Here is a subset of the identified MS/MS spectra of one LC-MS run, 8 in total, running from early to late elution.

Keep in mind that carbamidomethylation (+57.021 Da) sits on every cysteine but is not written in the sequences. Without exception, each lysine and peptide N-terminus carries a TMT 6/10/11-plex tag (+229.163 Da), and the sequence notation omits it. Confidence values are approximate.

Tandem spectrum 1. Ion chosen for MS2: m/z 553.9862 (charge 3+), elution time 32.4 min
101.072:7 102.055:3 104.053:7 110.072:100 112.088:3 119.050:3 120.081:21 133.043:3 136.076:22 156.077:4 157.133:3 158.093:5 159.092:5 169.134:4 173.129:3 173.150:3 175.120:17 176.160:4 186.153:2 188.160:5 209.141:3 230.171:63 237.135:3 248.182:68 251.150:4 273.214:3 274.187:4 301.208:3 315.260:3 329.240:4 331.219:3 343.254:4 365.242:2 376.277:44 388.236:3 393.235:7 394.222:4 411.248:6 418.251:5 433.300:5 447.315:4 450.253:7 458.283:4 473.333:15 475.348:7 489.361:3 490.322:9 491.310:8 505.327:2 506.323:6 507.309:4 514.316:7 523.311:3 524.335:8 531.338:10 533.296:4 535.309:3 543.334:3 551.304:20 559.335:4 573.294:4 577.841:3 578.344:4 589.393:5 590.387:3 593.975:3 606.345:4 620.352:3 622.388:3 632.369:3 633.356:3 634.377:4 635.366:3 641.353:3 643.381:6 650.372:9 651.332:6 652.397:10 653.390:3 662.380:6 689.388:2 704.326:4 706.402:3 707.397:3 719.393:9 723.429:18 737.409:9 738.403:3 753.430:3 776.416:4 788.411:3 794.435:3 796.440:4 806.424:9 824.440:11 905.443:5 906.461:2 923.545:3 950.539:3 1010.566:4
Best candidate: YGTVSSIAQLHVR
Estimated probability: 0.99
Other candidates: none close
Protein: Myopalladin (MYPN, Q86TC9); Observed mass: 1658.937 Da; Stretches of unproven order: none
Labelled peaks: 101.072 Imm-Q, 110.072 Imm-H, 112.088 Imm-R-NH3, 136.076 Imm-Y, 158.093 y1-NH3, 175.120 y1, 230.171 tag ion, 274.187 y2, 365.242 a1, 393.235 b1, 394.222 y3-NH3, 411.248 y3, 450.253 b2, 506.323 y4-H2O, 507.309 y4-NH3, 523.311 a3, 524.335 y4, 533.296 b3-H2O, 551.304 b3, 632.369 b4-H2O, 635.366 y5-NH3, 650.372 b4, 652.397 y5, 706.402 y6-NH3, 719.393 b5-H2O, 723.429 y6, 737.409 b5, 796.440 a6, 806.424 b6-H2O, 824.440 b6, 923.545 y8, 1010.566 y9

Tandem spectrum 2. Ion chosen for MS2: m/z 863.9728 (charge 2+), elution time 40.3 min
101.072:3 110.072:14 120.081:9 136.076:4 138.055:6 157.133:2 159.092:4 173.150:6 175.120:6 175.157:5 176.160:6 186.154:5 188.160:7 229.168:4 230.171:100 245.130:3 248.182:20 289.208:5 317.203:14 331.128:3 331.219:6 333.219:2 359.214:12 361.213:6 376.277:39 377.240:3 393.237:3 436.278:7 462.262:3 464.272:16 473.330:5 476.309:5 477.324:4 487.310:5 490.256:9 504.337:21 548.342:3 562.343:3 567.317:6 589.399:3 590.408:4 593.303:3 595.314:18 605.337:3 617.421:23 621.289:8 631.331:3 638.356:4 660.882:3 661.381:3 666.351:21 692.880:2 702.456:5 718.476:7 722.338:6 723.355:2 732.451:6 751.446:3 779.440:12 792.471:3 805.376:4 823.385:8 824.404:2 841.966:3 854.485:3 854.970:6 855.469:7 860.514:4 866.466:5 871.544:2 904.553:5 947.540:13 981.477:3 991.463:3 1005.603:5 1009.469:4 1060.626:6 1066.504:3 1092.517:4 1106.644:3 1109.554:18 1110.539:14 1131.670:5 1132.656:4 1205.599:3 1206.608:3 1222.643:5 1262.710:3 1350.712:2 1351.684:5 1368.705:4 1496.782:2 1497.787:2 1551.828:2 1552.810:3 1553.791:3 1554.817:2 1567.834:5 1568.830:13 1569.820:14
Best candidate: EMMTTWTLQK
Estimated probability: 0.99
Other candidates: none close
Protein: Endoplasmic reticulum aminopeptidase 2 (ERAP2, Q6P179); Observed mass: 1725.931 Da; Stretches of unproven order: none
Labelled peaks: 101.072 Imm-Q, 159.092 Imm-W, 230.171 tag ion, 331.219 a1, 359.214 b1, 376.277 y1, 462.262 a2, 487.310 y2-NH3, 490.256 b2, 504.337 y2, 593.303 a3, 617.421 y3, 621.289 b3, 718.476 y4, 722.338 b4, 805.376 b5-H2O, 823.385 b5, 854.970 p-H2O++, 855.469 p-NH3++, 904.553 y5, 981.477 a6, 991.463 b6-H2O, 1005.603 y6, 1009.469 b6, 1092.517 b7-H2O, 1106.644 y7, 1205.599 b8-H2O, 1206.608 b8-H2O isotope, 1350.712 y9-H2O, 1351.684 b9, 1368.705 y9
Likely interfering peptide: SFMALSQDIQK [z=2] - 464.272 b2, 595.314 b3, 666.351 b4, 732.451 y4, 779.440 b5, 866.466 b6, 947.540 y6, 1060.626 y7, 1109.554 b8, 1222.643 b9, 1262.710 y9

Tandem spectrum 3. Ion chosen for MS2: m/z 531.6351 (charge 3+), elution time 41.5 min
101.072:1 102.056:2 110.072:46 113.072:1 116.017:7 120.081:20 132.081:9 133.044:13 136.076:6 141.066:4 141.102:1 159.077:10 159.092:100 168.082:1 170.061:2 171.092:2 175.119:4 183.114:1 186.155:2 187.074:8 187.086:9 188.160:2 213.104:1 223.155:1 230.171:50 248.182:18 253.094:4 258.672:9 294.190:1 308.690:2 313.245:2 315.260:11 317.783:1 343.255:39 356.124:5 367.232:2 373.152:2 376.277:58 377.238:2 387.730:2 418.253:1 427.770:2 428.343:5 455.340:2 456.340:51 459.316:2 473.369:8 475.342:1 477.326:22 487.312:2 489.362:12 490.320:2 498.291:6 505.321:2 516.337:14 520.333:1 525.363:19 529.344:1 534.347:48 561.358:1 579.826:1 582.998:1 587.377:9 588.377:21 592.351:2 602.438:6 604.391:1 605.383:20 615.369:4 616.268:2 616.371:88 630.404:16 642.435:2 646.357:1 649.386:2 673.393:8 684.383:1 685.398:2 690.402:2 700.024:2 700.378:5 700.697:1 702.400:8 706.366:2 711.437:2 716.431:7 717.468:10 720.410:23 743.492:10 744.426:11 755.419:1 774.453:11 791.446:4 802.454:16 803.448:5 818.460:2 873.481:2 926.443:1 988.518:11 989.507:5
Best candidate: LLCWADAGTK
Estimated probability: 0.99
Other candidates: none close
Protein: Nidogen-2 (NID2, Q14112); Observed mass: 1591.883 Da; Stretches of unproven order: none
Labelled peaks: 133.044 Imm-C(cam), 141.066 GT-H2O internal, 159.077 GT internal, 159.092 Imm-W, 230.171 tag ion, 258.672 y3-H2O++, 294.190 y4-H2O++, 315.260 a1, 343.255 b1, 373.152 WAD internal, 376.277 y1, 428.343 a2, 456.340 b2, 459.316 y2-H2O, 477.326 y2, 516.337 y3-H2O, 534.347 y3, 587.377 y4-H2O, 588.377 a3, 605.383 y4, 616.371 b3, 702.400 y5-H2O, 720.410 y5, 774.453 a4, 791.446 y6, 802.454 b4, 873.481 b5, 988.518 b6

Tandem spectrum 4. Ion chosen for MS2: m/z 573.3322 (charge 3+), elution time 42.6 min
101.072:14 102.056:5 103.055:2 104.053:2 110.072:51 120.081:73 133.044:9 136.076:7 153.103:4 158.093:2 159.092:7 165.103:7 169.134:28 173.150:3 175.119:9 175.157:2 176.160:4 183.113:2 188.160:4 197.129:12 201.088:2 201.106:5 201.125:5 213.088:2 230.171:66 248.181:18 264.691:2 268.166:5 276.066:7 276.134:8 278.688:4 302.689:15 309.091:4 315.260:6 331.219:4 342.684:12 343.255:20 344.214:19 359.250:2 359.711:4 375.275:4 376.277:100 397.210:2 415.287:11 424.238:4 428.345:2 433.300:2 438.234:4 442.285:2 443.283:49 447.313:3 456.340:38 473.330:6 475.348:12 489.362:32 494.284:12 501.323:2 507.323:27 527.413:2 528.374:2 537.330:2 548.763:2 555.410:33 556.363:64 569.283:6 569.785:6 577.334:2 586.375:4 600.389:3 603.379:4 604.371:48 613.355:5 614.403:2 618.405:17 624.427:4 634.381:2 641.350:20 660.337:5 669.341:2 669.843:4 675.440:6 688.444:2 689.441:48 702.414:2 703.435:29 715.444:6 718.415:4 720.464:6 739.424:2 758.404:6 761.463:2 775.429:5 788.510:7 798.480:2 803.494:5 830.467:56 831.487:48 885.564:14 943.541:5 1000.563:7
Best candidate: LLVCDLGNPMK
Estimated probability: 0.99
Other candidates: none close
Protein: Integrin alpha-5 (ITGA5, P08648); Observed mass: 1716.975 Da; Stretches of unproven order: none
Labelled peaks: 104.053 Imm-M, 133.044 Imm-C(cam), 230.171 tag ion, 302.689 y3++, 315.260 a1, 343.255 b1, 359.250 y1-NH3, 359.711 y4++, 376.277 y1, 428.345 a2, 456.340 b2, 507.323 y2, 527.413 a3, 555.410 b3, 604.371 y3, 715.444 b4, 718.415 y4, 758.404 y5-NH3, 775.429 y5, 830.467 b5, 943.541 b6, 1000.563 b7

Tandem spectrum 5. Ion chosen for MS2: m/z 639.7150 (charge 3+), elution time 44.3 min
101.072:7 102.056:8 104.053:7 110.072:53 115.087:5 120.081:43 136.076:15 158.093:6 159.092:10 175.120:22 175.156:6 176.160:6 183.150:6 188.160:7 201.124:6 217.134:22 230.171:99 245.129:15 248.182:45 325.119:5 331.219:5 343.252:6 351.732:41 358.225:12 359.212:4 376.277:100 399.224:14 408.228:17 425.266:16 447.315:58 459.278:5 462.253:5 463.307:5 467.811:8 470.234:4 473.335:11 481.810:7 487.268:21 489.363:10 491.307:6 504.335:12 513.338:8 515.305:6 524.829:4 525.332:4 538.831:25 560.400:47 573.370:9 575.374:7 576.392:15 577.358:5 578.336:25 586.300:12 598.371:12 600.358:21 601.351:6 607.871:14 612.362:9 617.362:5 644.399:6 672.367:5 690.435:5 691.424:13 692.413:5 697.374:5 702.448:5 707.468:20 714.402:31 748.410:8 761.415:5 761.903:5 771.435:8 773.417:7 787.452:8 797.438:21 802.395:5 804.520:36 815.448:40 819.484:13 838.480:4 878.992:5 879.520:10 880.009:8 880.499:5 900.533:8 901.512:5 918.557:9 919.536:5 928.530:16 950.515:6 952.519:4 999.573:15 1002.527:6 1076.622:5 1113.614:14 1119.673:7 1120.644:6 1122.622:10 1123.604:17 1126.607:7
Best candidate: QELNTLANPFLAK
Estimated probability: 0.99
Other candidates: none close
Protein: Alpha-hemoglobin-stabilizing protein (AHSP, Q9NZD4); Observed mass: 1916.123 Da; Stretches of unproven order: none
Labelled peaks: 101.072 Imm-Q, 102.056 Imm-E, 120.081 Imm-F, 230.171 tag ion, 358.225 b1, 376.277 y1, 447.315 y2, 459.278 a2, 487.268 b2, 560.400 y3, 600.358 b3, 690.435 y4-NH3, 697.374 b4-NH3, 707.468 y4, 714.402 b4, 787.452 a5, 797.438 b5-H2O, 804.520 y5, 815.448 b5, 900.533 a6, 918.557 y6, 928.530 b6, 999.573 b7, 1113.614 b8

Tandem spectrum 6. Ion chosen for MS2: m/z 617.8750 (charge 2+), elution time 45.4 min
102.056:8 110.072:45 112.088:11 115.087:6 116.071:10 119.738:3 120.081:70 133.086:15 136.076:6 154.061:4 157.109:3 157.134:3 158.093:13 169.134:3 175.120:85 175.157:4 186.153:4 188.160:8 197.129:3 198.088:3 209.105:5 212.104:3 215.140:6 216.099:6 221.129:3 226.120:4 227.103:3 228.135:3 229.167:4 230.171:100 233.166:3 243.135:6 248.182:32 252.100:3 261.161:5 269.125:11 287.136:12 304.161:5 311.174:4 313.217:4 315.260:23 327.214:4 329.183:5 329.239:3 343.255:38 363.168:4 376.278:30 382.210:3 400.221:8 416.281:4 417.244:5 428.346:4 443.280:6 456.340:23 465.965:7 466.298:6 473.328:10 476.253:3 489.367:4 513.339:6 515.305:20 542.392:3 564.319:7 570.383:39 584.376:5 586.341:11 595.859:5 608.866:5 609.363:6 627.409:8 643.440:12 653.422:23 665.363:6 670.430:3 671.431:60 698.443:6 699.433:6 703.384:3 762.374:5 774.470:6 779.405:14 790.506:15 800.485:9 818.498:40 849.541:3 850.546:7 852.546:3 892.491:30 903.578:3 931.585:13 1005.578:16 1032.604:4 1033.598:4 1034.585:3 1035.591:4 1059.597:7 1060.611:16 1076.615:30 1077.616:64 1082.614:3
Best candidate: LLNTFLER
Estimated probability: 0.99
Other candidates: none close
Protein: Cytoplasmic dynein 1 heavy chain 1 (DYNC1H1, Q14204); Observed mass: 1233.735 Da; Stretches of unproven order: none
Labelled peaks: 102.056 Imm-E, 112.088 Imm-R-NH3, 120.081 Imm-F, 157.109 y1-H2O, 158.093 y1-NH3, 175.120 y1, 198.088 NT-H2O internal, 215.140 LE-CO internal, 216.099 NT internal, 228.135 LN internal, 230.171 tag ion, 233.166 FL-CO internal, 243.135 LE internal, 261.161 FL internal, 287.136 y2-NH3, 304.161 y2, 311.174 LNT-H2O internal, 315.260 a1, 329.183 LNT internal, 343.255 b1, 363.168 NTF internal, 400.221 y3-NH3, 417.244 y3, 428.346 a2, 456.340 b2, 476.253 LNTF internal, 542.392 a3, 564.319 y4, 570.383 b3, 608.866 p-H2O++, 609.363 p-NH3++, 643.440 a4, 653.422 b4-H2O, 665.363 y5, 671.431 b4, 762.374 y6-NH3, 779.405 y6, 790.506 a5, 800.485 b5-H2O, 818.498 b5, 892.491 y7, 931.585 b6

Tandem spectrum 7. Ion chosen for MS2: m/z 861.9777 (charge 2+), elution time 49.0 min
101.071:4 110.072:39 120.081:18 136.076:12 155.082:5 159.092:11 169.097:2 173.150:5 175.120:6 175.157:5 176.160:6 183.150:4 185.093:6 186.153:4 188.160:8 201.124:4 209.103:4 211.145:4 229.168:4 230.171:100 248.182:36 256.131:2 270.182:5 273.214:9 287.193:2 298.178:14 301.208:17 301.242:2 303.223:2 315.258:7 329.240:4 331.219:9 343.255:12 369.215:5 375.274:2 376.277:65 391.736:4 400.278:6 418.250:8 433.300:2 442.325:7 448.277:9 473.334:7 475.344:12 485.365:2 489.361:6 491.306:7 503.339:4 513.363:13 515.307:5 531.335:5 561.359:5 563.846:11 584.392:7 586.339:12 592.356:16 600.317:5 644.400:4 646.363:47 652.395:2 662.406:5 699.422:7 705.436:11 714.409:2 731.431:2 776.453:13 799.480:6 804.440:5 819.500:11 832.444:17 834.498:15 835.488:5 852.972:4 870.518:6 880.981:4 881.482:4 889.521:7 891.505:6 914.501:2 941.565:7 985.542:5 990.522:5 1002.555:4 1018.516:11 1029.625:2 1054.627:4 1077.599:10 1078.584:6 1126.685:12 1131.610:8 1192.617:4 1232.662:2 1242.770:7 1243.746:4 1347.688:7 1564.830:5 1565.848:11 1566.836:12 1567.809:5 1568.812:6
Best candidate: TSLDWWITDK
Estimated probability: 0.99
Other candidates: none close
Protein: Lysosome membrane protein 2 (SCARB2, Q14108); Observed mass: 1721.941 Da; Stretches of unproven order: none
Labelled peaks: 159.092 Imm-W, 230.171 tag ion, 303.223 a1, 331.219 b1, 376.277 y1, 418.250 b2, 491.306 y2, 503.339 a3, 531.335 b3, 592.356 y3, 646.363 b4, 705.436 y4, 832.444 b5, 852.972 p-H2O++, 891.505 y5, 990.522 a6, 1018.516 b6, 1077.599 y6, 1131.610 b7, 1192.617 y7, 1232.662 b8, 1347.688 b9

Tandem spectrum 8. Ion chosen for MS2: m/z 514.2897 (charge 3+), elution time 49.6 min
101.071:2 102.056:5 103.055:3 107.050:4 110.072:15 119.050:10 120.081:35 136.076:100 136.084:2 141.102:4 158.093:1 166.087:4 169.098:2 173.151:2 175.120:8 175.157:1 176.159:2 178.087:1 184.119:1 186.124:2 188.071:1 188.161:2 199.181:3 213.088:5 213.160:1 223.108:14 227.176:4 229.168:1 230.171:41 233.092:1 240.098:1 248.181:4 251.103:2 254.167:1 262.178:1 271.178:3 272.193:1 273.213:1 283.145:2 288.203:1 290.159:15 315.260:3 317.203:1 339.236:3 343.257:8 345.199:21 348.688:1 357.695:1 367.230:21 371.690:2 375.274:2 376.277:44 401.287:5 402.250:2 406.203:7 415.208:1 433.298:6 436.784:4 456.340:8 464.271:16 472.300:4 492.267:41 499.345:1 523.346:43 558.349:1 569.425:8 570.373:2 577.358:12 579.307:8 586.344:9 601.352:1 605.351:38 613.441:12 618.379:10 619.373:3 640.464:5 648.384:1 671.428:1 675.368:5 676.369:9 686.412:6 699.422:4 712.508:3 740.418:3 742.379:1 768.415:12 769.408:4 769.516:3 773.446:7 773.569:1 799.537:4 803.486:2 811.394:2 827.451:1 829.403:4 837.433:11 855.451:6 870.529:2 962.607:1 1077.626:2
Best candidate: DFLYSYFK
Estimated probability: 0.99
Other candidates: none close
Protein: Leukotriene A-4 hydrolase (LTA4H, P09960); Observed mass: 1539.847 Da; Stretches of unproven order: none
Labelled peaks: 120.081 Imm-F, 136.076 Imm-Y, 223.108 YS-CO internal, 230.171 tag ion, 233.092 YS-H2O internal, 251.103 YS internal, 262.178 y2++, 317.203 a1, 345.199 b1, 376.277 y1, 464.271 a2, 492.267 b2, 523.346 y2, 577.358 a3, 605.351 b3, 686.412 y3, 740.418 a4, 768.415 b4, 773.446 y4, 827.451 a5, 837.433 b5-H2O, 855.451 b5

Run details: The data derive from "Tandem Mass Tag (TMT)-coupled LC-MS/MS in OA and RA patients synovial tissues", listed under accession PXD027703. The sample was obtained from Homo sapiens. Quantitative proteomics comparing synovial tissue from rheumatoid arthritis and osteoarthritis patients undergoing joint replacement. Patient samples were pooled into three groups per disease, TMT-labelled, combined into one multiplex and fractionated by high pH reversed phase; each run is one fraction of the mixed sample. The sample: run type: fraction series; material: synovial tissue; mixed groups: rheumatoid arthritis pools and osteoarthritis pools; extract: high pH reversed-phase peptide fraction. Cleavage enzyme: trypsin. The mass spectrometer used was Q Exactive, with HCD as the fragmentation method.